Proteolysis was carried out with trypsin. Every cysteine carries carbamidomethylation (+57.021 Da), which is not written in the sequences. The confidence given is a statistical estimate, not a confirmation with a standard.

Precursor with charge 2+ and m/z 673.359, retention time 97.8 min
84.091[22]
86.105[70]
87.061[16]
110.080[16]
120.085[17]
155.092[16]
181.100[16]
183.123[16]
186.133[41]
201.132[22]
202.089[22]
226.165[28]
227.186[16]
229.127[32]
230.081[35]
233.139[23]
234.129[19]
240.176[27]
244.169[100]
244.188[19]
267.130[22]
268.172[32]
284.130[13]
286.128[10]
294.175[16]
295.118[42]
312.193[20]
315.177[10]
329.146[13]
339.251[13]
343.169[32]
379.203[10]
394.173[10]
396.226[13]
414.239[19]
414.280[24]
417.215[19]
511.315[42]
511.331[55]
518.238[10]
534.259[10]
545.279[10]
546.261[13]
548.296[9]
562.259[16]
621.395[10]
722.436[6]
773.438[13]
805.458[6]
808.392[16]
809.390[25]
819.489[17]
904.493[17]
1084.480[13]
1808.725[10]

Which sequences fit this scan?
LDNVMYVPGLPK
Certainty: secure
Alternative assignments: none

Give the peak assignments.
244.169 (y2); 414.280 (y4); 511.331 (y5); 773.438 (y7); 904.493 (y8); 229.127 (b2); 343.169 (b3); 201.132 (a2); 315.177 (a3); 268.172 (int PGL); 329.146 (int DNV); 417.215 (int YVPG)

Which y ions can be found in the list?
y2, y4, y5, y7 and y8.

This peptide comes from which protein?
Acetyl-coenzyme A synthetase (acsA, O25686, Helicobacter pylori), residues 607 to 618.

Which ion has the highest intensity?
The peak at m/z 244.169 comes from y2, that is, the last 2 residues (PK), charge 1+.